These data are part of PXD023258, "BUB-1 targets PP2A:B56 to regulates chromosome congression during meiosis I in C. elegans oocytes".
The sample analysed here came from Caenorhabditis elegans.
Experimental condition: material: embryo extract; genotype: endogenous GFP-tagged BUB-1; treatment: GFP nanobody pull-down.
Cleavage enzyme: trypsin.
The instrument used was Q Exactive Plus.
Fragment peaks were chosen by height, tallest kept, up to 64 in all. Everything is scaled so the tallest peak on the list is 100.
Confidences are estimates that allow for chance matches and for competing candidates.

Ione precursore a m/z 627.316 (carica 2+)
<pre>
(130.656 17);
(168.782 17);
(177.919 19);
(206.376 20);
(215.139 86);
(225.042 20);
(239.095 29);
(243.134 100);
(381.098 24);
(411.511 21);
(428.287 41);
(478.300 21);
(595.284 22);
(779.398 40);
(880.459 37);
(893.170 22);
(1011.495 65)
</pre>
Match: IEMTAIESGFR (good)
Modified residues: none
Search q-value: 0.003
Protein: Mitotic checkpoint serine/threonine-protein kinase bub-1 (bub-1, Q21776)
Taxon: Caenorhabditis elegans
Precursor neutral mass: 1252.617 Da
Order not fixed by the main ion series: I1-E2, A5-I6, E7-R11
Assignments:
* 215.14 = a2
* 243.13 = b2
* 595.28 = y5
* 779.40 = y7
* 880.46 = y8
* 1011.50 = y9